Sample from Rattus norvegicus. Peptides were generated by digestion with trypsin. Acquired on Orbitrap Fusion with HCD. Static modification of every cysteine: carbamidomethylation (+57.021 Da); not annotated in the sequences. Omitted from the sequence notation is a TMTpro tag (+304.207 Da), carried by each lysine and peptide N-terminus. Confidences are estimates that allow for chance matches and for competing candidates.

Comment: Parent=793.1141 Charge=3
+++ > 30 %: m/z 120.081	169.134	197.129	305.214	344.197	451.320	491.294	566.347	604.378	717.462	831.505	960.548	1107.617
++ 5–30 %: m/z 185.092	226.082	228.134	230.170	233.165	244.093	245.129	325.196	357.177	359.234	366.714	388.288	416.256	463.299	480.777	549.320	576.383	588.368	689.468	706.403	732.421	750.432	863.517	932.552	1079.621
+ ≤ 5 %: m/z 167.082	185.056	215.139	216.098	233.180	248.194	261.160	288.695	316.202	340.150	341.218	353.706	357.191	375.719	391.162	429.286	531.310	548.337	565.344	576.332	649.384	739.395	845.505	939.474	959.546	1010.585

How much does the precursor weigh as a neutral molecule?
Taking the proton mass 1.00728 off the m/z and then multiplying by 3 gives 2376.320 Da.

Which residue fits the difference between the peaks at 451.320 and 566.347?
The residue matching the gap of 115.027 is aspartate (D), residue mass 115.027.

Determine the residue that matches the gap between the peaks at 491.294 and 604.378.
That is a gap of 113.084, so it matches leucine or isoleucine (L/I) (residue mass 113.084).

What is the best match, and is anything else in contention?
* WLLNEFPVFITM(ox)DK 90%

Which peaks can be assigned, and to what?
| m/z | ion |
|---|---|
| 451.320 | y_1 |
| 566.347 | y_2 |
| 357.191 | y_3++ |
| 491.294 | b_1 |
| 604.378 | b_2 |
| 717.462 | b_3 |
| 831.505 | b_4 |
| 960.548 | b_5 |
| 1107.617 | b_6 |
| 548.337 | y_2-H2O |
| 549.320 | y_2-NH3 |
| 649.384 | y_3-CH4SO |
| 325.196 | y_3-CH4SO++ |
| 750.432 | y_4-CH4SO |
| 863.517 | y_5-CH4SO |
| 1010.585 | y_6-CH4SO |
| 463.299 | a_1 |
| 576.383 | a_2 |
| 689.468 | a_3 |
| 932.552 | a_5 |
| 1079.621 | a_6 |
| 169.134 | int PV-CO |
| 197.129 | int PV |
| 215.139 | int IT |
| 216.098 | int NE-CO |
| 226.082 | int NE-H2O |
| 228.134 | int LN |
| 233.165 | int FI-CO |
| 244.093 | int NE |
| 245.129 | int FP |
| 261.160 | int FI |
| 341.218 | int LLN |
| 344.197 | int FPV |
| 357.177 | int LNE |
| 391.162 | int NEF |
| 120.081 | imm. F |
| 305.214 | whole tag |

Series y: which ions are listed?
y1, y2 and y3.

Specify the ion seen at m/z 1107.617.
Ion b_6 is the peak at m/z 1107.617: the first 6 residues (WLLNEF), charge 1+.